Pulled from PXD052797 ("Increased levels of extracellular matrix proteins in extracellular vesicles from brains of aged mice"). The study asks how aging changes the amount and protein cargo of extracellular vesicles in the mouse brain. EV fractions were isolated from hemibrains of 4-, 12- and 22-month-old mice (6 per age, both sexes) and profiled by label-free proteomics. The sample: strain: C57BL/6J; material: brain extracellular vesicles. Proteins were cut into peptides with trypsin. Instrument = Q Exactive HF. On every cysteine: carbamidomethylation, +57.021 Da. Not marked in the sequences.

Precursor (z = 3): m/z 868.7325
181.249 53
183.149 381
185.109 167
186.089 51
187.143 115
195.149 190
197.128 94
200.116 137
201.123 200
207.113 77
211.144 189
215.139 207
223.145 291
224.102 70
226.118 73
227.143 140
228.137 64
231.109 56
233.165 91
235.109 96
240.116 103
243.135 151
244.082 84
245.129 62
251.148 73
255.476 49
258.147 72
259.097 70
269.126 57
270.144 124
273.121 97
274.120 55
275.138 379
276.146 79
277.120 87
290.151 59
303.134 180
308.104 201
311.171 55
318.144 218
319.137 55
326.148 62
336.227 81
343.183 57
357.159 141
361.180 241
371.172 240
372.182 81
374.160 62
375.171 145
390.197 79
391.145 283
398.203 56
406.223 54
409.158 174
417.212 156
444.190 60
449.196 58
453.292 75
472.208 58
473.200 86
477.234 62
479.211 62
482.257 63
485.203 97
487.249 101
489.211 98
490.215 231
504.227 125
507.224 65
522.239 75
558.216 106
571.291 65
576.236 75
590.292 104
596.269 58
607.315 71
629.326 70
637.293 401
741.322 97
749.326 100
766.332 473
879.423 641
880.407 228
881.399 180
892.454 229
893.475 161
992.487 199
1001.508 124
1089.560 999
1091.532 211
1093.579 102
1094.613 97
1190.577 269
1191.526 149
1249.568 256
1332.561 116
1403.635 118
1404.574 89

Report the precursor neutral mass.
Applying (m/z − 1.00728) × 3 yields 2603.176 Da.

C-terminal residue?
Arginine, written R.

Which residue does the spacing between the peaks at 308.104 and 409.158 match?
The observed gap, 101.054, agrees with the residue mass of threonine (T), 101.048.

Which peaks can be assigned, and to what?
273.121 [y2-NH3]; 290.151 [y2]; 308.104 [b2]; 357.159 [int CTL-H2O]; 361.180 [y3]; 371.172 [int CPI]; 375.171 [int CTL]; 391.145 [b3-H2O]; 409.158 [b3]; 472.208 [y4-H2O]; 473.200 [y4-NH3]; 504.227 [b4-H2O]; 522.239 [b4]; 637.293 [y5]; 766.332 [y6]; 879.423 [y7]; 992.487 [y8]; 1089.560 [y9]; 1249.568 [y10]

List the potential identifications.
FCTLLGGTTADAM(ox)CPILEFEADR (prob. 0.99)

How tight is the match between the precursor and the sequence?
Theoretical m/z = 868.7308, thus error = +1.9 ppm.

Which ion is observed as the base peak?
The ion y9 gives the peak at m/z 1089.560; it corresponds to the last 9 residues (PILEFEADR), charge 1+.